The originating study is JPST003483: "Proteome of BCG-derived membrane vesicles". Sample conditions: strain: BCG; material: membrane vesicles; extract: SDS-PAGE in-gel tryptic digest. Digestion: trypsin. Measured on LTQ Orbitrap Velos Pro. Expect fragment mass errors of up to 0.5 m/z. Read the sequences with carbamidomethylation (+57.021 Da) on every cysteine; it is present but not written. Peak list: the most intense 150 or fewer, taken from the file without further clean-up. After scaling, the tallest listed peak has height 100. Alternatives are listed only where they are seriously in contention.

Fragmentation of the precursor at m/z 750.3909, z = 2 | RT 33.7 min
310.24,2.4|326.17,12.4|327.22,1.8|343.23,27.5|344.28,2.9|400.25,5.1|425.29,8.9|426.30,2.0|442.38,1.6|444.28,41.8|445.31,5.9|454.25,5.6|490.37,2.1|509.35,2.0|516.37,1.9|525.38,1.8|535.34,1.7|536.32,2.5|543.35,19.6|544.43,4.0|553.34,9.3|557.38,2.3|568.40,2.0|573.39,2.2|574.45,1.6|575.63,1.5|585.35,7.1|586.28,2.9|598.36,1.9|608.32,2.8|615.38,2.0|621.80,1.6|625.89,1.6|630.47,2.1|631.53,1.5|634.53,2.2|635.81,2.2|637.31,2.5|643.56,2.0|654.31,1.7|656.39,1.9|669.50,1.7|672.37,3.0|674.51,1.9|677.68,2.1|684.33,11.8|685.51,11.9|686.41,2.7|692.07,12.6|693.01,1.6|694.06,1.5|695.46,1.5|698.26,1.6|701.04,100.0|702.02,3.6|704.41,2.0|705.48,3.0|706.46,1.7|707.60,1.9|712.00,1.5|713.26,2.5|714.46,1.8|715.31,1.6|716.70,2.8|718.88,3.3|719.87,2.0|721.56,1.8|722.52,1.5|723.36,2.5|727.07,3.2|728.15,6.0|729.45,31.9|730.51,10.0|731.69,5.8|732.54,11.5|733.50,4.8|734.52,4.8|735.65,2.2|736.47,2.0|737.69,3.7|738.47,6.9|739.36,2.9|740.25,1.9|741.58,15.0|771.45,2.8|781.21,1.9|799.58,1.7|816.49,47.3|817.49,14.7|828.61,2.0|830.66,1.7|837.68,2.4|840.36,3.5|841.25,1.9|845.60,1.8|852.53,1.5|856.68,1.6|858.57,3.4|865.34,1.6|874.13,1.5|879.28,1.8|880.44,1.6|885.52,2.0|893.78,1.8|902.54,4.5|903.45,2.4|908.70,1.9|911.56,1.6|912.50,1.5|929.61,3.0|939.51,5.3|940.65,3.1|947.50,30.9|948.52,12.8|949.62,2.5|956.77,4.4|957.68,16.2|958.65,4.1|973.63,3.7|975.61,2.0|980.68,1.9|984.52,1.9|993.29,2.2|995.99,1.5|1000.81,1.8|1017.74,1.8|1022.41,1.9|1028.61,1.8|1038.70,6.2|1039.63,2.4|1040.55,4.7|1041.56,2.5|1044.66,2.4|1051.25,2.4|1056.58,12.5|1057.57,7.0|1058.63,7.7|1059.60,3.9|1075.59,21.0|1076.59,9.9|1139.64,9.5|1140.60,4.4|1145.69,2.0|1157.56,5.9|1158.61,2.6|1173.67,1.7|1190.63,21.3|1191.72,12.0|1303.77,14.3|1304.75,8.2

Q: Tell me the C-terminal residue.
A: Arginine (R)

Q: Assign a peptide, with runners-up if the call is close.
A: VPLDQMSWVTPAR
Confidence in the match: 0.99

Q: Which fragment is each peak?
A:
mz,ion
310.24,b3
326.17,y3-NH3
343.23,y3
425.29,b4
444.28,y4
445.31,y4 isotope
536.32,b5-NH3
543.35,y5
544.43,y5 isotope
553.34,b5
684.33,b6
692.07,y12-H2O++
701.04,y12++
729.45,y6
730.51,y6 isotope
741.58,p-H2O++
771.45,b7
816.49,y7
817.49,y7 isotope
939.51,b8-H2O
940.65,b8-H2O isotope
947.50,y8
948.52,y8 isotope
1056.58,b9
1058.63,y9-NH3
1059.60,y9-NH3 isotope
1075.59,y9
1076.59,y9 isotope
1139.64,b10-H2O
1157.56,b10
1158.61,b10 isotope
1190.63,y10
1191.72,y10 isotope
1303.77,y11
1304.75,y11 isotope

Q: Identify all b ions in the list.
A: b3, b4, b5, b6, b7, b9 and b10.

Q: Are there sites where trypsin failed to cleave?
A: There are none.

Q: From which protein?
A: ABC transporter ATP-binding/permease protein Rv1747 (Rv1747, O65934), residues 792 to 804.